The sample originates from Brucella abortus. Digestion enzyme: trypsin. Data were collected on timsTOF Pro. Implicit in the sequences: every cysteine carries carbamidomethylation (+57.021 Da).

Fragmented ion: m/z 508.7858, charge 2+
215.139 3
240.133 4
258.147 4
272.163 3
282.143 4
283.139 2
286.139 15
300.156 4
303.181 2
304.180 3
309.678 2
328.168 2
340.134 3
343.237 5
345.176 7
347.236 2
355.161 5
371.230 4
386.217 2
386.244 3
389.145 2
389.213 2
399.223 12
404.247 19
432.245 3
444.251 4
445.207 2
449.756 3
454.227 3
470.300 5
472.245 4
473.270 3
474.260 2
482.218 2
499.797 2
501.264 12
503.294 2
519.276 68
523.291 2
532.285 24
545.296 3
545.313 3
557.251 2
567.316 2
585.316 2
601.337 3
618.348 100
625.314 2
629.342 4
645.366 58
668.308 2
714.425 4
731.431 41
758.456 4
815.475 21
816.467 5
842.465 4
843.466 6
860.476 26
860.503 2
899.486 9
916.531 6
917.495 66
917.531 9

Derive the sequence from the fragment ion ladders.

With m/z 508.7858 and charge 2+, the precursor has a neutral mass of 1015.557 Da.

y series, read from the C-terminus, beginning at water plus a proton (19.018):
y(n) 347.236: +328.218 = a gap, not read here
y(n) 404.247: +57.011 = G
y(n) 519.276: +115.029 = tentatively D
y(n) 618.348: +99.072 = V
y(n) 731.431: +113.083 = L/I
y(n) 860.476: +129.045 = E
y(n) 917.495: +57.019 = G
Subtracting the last y ion from MH+: 99.07 = V

b series, N-terminal residue first, counted from a proton (1.007):
b(n) 286.139: +285.132 = a mass that would fit E + R, or V + W
b(n) 399.223: +113.084 = L/I

These singly charged ions give only part of the sequence: VGELV{115.029}G{328.218}. I and L are not distinguished.

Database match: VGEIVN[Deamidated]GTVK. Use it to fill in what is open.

N[Deamidated] accounts for the 115.029 gap (calc. 115.027).
TVK accounts for the 328.218 gap (calc. 328.211).
Peptide mass: 1015.555 Da (calculated).

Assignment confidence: high
Ions assigned:
618.348: y6
519.276: y5
917.495: y9
731.431: y7
860.476: y8
404.247: y4
286.139: b3
399.223: b4
501.264: y5-18
899.486: y9-18
371.230: a4
258.147: a3
300.156: int GEI
282.143: int GEI-18
842.465: y8-18
386.244: y4-18
309.678: y6^2
347.236: y3